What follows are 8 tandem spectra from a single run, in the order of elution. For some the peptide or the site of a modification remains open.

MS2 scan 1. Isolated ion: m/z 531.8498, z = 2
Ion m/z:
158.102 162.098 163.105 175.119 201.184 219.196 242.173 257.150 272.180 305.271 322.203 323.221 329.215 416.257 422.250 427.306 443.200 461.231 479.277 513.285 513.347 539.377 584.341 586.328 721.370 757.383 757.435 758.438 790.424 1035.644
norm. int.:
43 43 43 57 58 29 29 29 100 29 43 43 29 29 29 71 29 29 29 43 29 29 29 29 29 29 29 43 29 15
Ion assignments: none
Assignment: no peptide assigned

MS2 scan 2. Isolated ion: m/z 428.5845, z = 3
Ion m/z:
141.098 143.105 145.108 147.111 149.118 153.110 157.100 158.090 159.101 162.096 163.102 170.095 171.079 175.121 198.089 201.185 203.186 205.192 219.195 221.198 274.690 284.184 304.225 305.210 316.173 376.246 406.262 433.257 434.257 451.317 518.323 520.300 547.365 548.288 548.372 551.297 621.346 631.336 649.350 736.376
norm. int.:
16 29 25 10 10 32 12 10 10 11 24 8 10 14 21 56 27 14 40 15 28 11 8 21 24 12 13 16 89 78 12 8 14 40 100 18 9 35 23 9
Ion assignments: none
Assignment: none found

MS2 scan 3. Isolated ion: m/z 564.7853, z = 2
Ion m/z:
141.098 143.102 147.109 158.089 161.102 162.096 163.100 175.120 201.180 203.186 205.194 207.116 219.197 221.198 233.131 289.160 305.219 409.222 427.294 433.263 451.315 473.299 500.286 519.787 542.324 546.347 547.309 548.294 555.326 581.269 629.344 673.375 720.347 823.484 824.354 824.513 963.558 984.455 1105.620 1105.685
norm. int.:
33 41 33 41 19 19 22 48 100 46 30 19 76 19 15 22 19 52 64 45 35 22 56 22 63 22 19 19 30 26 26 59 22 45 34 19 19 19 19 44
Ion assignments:
175.120,y1 +R
409.222,y3 +SF
581.269,y5 +GD
433.263,b1 +[iTRAQ8plex]-Q
548.294,b2 +D
720.347,b4 +GD
158.089,y1-NH3
Assignment: [iTRAQ8plex]-QDGDSFR
Estimated confidence: 45%
Close rivals: none of these (55%)

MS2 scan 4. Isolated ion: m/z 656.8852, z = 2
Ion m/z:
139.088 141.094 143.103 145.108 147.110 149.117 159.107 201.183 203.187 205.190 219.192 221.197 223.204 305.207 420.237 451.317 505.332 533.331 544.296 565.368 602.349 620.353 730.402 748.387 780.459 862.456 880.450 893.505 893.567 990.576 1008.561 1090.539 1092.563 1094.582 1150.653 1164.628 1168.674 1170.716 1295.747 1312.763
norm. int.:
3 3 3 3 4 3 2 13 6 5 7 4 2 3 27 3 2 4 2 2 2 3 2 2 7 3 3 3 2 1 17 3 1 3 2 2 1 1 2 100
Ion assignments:
451.317,y1 +K[iTRAQ8plex]
780.459,y5
420.237,b1 +[iTRAQ8plex]-D
533.331,b2 +L
862.456,b6
505.332,a2
1312.763,prec
Assignment: [iTRAQ8plex]-DLTGNGK[iTRAQ8plex]
Estimated confidence: 30%
Close rivals: none of these (70%)

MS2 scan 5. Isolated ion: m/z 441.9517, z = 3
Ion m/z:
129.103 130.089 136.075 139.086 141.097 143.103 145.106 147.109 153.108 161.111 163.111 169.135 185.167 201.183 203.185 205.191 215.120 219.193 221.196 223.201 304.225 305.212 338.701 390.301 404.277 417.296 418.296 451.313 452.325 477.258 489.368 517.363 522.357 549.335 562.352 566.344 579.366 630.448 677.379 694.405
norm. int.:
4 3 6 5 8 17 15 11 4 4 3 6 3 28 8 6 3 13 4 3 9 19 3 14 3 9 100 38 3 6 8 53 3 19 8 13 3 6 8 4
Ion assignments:
451.313,y1 +K[iTRAQ8plex]
566.344,y2 +D
418.296,b1 +[iTRAQ8plex]-L
517.363,b2 +V
390.301,a1
489.368,a2
305.212,cleaved tag
Assignment: [iTRAQ8plex]-LVALGDK[iTRAQ8plex]
Estimated confidence: 25%
Close rivals: [iTRAQ8plex]-LVVDAAK[iTRAQ8plex] (15%); [iTRAQ8plex]-VILGEGK[iTRAQ8plex] (10%); none of these (50%)
The evidence is split between these peptides.

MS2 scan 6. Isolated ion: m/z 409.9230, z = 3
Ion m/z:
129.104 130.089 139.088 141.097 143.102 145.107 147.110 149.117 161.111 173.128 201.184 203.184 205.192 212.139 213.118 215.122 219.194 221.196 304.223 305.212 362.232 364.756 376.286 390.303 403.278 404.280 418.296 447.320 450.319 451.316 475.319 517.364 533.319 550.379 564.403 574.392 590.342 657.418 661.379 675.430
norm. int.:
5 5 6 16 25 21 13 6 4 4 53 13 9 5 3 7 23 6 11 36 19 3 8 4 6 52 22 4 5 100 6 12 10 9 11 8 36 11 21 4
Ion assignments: none
Assignment: unassigned

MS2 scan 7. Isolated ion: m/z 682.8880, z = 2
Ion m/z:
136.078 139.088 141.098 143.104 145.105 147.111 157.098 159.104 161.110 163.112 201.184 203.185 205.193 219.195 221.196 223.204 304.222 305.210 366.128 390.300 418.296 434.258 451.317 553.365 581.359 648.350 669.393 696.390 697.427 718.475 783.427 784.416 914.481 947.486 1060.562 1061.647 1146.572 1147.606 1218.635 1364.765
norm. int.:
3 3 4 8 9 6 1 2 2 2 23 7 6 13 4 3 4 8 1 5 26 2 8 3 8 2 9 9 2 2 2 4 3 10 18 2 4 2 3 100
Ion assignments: none
Assignment: no confident match

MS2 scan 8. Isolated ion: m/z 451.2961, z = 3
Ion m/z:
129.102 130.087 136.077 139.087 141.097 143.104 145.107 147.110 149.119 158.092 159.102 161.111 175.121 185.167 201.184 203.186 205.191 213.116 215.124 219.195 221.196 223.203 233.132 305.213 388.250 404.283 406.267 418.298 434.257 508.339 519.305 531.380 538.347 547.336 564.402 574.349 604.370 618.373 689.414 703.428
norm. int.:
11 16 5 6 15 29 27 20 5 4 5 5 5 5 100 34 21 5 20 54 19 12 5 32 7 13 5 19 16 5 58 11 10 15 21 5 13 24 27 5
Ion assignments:
564.402,y2 +LK[iTRAQ8plex]
404.283,b1 +[iTRAQ8plex]-V
519.305,b2 +D
618.373,b3 +V
689.414,b4 +A
305.213,cleaved tag
Assignment: [iTRAQ8plex]-VDVAVLK[iTRAQ8plex]
Estimated confidence: 75%
Close rivals: none of these (25%)

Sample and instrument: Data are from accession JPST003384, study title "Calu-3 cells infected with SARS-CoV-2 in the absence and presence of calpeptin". Sample organism: Homo sapiens. The study examines how the proteome of the human lung adenocarcinoma cell line Calu-3 changes on SARS-CoV-2 infection. Infection was done with and without calpeptin, a cysteine protease inhibitor that acts on the viral protease Mpro and on host cathepsin L and calpain. Each sample was fractionated, apparently by cation exchange, and the fractions were analysed by LC-MS/MS. Recorded for this sample: strain: Calu-3; material: cells. The peptides come from proteins digested with trypsin. MS used: TripleTOF 5600.